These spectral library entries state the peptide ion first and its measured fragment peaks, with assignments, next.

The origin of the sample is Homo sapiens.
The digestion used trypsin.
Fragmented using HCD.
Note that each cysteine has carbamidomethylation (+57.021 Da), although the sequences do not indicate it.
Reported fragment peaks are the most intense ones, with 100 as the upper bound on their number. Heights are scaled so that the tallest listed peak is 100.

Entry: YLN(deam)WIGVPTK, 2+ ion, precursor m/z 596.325
84.045	4	?
84.081	3	imm. K-NH3
86.097	61	imm. L/I
87.056	2	?
91.055	2	?
101.071	2	?
102.055	5	?
104.053	3	?
110.072	5	?
119.049	2	?
120.081	12	?
128.107	12	?
129.102	7	y1-H2O
130.065	1	?
130.086	3	y1-NH3
136.076	100	imm. Y
137.116	2	?
141.102	2	?
143.118	6	int(IG-CO)
147.113	8	y1
155.127	3	?
157.134	2	?
159.092	9	imm. W
159.113	2	?
169.134	2	int(VP-CO)
171.113	9	int(IG)
171.149	6	?
173.129	3	?
175.119	2	?
183.149	2	?
185.128	5	?
185.165	3	?
187.144	2	?
191.118	2	?
197.128	2	int(VP)
199.108	4	int(PT)
199.144	3	?
199.181	4	?
201.123	5	int(LN(deam)-CO)
211.144	2	?
213.087	2	?
213.160	2	?
214.118	1	?
215.139	2	?
227.175	5	?
229.118	3	int(LN(deam))
244.092	1	?
248.161	4	y2
249.160	88	a2
256.108	4	?
256.165	3	?
258.145	2	?
258.160	1	?
270.181	1	int(IGV)
272.175	2	int(WI-CO)
274.118	10	int(N(deam)W-CO)
277.155	14	b2
284.160	2	?
284.197	3	?
285.087	1	?
300.170	4	int(WI)
302.113	10	int(N(deam)W)
327.203	5	y3-H2O
340.702	2	?
345.213	66	y3
351.244	3	?
387.202	2	?
415.197	5	int(LN(deam)W)
444.226	1	?
444.283	2	y4
472.219	6	int(N(deam)WIG)
482.224	1	?
501.303	16	y5
522.316	1	?
543.293	4	?
550.266	3	a4
571.287	7	?
578.261	2	b4
614.387	17	y6
624.341	7	?
663.348	2	?
667.403	2	?
708.391	7	?
723.409	10	?
726.404	2	?
782.430	2	?
800.467	6	y7
807.459	3	?
839.488	2	?
853.465	2	?
897.480	2	y8-H2O
908.449	2	?
909.493	5	?
915.494	42	y8
937.459	3	?
982.508	2	?
991.588	2	?
995.577	2	?
1022.574	2	?
1028.580	4	y9
Confidence: confident

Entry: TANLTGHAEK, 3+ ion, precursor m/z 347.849
110.071	6	imm. H
127.087	3	?
129.066	1	?
129.102	10	y1-H2O
130.086	8	y1-NH3
138.091	1	?
141.066	2	?
142.123	2	?
145.097	100	a2
147.113	13	y1
155.082	3	b2-H2O
155.118	6	?
169.061	3	?
172.108	1	?
172.152	5	?
173.092	30	b2
183.113	12	?
186.087	19	int(AN)
186.168	1	?
187.145	5	int(LT-CO)
193.169	1	?
195.088	2	int(GH)
200.140	56	int(NL-CO)
201.124	1	?
209.104	2	int(HA)
211.109	2	?
214.163	2	?
215.138	3	int(LT)
228.135	15	int(NL)
233.070	11	?
244.039	1	?
245.982	9	?
251.289	1	?
253.076	3	?
254.152	2	?
258.145	3	y2-H2O
266.126	2	int(GHA)
272.982	6	?
275.060	1	?
276.155	2	y2
278.126	2	int(TGH-H2O)
284.009	7	?
285.605	1	?
287.132	2	b3
288.030	9	?
296.136	3	int(TGH)
313.027	5	?
320.133	2	?
321.666	2	y6++
329.180	2	y3-H2O
338.148	2	int(HAE)
367.172	6	int(TGHA)
369.198	1	y7-H2O++
383.197	2	b4-NH3
395.168	3	int(GHAE)
426.718	2	y8-NH3++
435.229	2	y8++
468.220	1	?
484.252	9	y4
496.212	10	?
506.236	6	?
541.273	32	y5
609.306	2	?
624.314	6	y6-H2O
642.322	81	y6
652.313	2	?
755.402	12	y7
764.677	2	?
765.390	6	?
Confidence: confident

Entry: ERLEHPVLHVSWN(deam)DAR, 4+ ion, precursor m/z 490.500
101.071	8	?
102.055	13	a1
110.072	100	imm. H
112.087	2	imm. R-NH3
115.087	9	?
116.071	6	?
119.049	3	?
120.081	64	?
129.066	7	?
129.102	83	?
130.065	12	?
130.086	20	?
130.096	3	?
132.081	3	?
136.076	40	?
141.066	3	?
141.102	7	?
143.118	7	?
146.060	2	?
147.113	22	?
157.108	3	y1-H2O
157.133	6	?
158.093	10	y1-NH3
159.078	4	?
159.091	32	imm. W
159.113	6	?
169.097	9	?
169.133	15	?
170.059	6	?
171.112	2	?
171.149	2	?
173.129	8	?
175.119	40	y1
183.113	8	?
183.149	3	?
185.091	2	?
185.165	7	?
186.124	3	?
187.072	3	?
187.087	3	?
187.107	8	?
187.144	13	?
193.097	8	?
197.128	20	?
199.180	12	?
201.123	17	?
213.087	3	?
215.138	11	?
217.081	3	?
223.155	6	?
226.119	3	?
227.175	2	?
229.116	3	?
229.153	12	?
234.145	2	?
237.135	3	?
240.133	7	?
244.165	2	?
246.156	56	y2
246.181	3	?
249.161	3	?
251.150	9	?
258.143	3	?
260.196	3	?
269.123	5	b2-NH3
282.180	2	?
286.149	3	b2
288.203	2	?
292.165	6	?
303.179	3	?
310.211	2	int(PVL)
319.174	8	?
333.172	3	b5++
343.206	2	?
361.182	19	y3
371.238	2	a3
416.259	2	?
417.234	12	?
431.232	9	b7++
447.273	3	int(HPVL)
459.185	3	y4-NH3
476.209	15	y4
487.775	7	b8++
500.279	8	a4
503.785	3	?
528.277	16	b4
544.318	6	?
556.304	6	b9++
637.337	6	a5
638.329	3	?
646.346	7	?
647.331	2	b5-H2O
662.281	11	y5
665.333	18	b5
673.358	7	?
749.317	10	y6
833.458	3	a7
861.448	6	b7
946.542	8	a8
974.537	9	b8
Confidence: confident